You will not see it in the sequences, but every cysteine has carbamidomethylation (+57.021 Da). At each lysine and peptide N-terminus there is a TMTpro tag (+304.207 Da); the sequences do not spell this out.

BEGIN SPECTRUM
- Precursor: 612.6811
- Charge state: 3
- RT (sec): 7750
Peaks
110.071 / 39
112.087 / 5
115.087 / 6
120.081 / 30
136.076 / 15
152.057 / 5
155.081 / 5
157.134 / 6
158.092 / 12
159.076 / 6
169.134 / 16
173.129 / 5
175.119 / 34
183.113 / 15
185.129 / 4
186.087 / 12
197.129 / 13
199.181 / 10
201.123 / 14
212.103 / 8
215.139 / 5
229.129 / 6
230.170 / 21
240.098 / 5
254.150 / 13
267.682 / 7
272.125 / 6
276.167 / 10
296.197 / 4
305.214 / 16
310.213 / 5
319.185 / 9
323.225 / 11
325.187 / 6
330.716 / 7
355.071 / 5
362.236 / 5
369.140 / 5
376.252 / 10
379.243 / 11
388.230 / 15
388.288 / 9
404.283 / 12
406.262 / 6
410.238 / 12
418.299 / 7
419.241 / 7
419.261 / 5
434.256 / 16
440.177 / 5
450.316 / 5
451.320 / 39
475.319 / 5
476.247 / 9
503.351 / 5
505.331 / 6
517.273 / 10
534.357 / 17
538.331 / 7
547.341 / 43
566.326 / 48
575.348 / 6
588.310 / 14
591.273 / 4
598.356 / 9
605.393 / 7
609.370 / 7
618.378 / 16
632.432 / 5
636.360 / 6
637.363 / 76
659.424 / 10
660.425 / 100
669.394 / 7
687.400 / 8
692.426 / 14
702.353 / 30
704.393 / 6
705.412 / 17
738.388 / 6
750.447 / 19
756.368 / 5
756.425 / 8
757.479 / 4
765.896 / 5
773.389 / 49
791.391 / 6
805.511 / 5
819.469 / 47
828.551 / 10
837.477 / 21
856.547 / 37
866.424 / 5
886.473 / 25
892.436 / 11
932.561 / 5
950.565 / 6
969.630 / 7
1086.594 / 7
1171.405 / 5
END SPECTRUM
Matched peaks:
  175.119 y1 +R
  388.230 y4 +AAA
  517.273 y5 +E
  588.310 y6 +A
  702.353 y7 +N
  773.389 y8 +A
  886.473 y9 +L
  1086.594 y11 +SL
  362.236 b1 +G
  419.261 b2 +G
  566.326 b3 +F
  637.363 b4 +A
  750.447 b5 +L
  837.477 b6 +S
  950.565 b7 +L
  158.092 y1-NH3
  229.129 y2-NH3
  756.368 y8-NH3
  819.469 b6-H2O
  932.561 b7-H2O
  538.331 a3
  609.370 a4
  272.125 AEA internal
  112.087 immonium R-NH3
  120.081 immonium F
  305.214 tag ion
Putative IDs: {"GGFALSLLANAEAAAR": 0.99}
Mods: only the fixed ones; Formula: C75[13C]7H135N21[15N]2O24; Error: -0.6 ppm; Matched intensity: 38%; Backbone bonds with an ion: 13 of 15; Protein match: Junctophilin-2 (JPH2, Q9BR39); Location: 198-213; Protein's organism: Homo sapiens
Probable co-eluting peptide: ELLPVLISAM(ox)K, 3+, precursor 613.38. Ions: y1 451.320, b2 547.341, y2 598.356, b3 660.425, y3 669.394, y4 756.425, b4 757.479, b5 856.547, b6 969.630

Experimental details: The biological source of the sample is Homo sapiens. Digest: trypsin. Acquisition details: instrument Orbitrap Exploris 480, fragmentation HCD.